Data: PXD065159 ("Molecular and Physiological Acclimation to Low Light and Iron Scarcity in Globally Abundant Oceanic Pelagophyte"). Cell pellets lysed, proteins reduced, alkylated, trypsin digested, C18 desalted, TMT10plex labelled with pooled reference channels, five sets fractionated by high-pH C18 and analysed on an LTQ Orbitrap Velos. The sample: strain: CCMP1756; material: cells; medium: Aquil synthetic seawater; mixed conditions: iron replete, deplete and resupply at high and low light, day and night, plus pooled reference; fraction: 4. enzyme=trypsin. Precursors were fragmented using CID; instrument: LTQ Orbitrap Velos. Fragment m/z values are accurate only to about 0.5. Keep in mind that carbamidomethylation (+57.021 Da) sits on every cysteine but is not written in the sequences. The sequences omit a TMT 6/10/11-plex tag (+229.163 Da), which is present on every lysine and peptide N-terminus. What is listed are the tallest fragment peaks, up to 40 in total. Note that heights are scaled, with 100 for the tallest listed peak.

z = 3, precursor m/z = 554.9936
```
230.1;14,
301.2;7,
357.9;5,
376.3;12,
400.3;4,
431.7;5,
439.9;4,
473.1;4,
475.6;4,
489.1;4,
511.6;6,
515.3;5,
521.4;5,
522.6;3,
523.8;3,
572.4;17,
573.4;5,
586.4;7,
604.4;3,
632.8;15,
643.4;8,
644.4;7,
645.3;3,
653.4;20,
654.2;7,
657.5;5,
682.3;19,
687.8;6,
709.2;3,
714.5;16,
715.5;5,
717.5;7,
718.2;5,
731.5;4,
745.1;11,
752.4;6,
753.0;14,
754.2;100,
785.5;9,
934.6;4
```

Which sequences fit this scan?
{"AVGDAAAFGAARK": "99%"}

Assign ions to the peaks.
301.2 -> b1 | 357.9 -> b6^2+ | 376.3 -> y1 | 400.3 -> b2 | 439.9 -> y6^2+ | 515.3 -> y2-NH3 | 572.4 -> b4 | 573.4 -> b4 M+1 | 586.4 -> y3-NH3 | 632.8 -> y11^2+ | 643.4 -> b5 | 657.5 -> y4-NH3 | 682.3 -> y12^2+ | 714.5 -> b6 | 715.5 -> b6 M+1 | 731.5 -> y5 | 785.5 -> b7

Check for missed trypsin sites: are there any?
Count: 1. Location: after R12.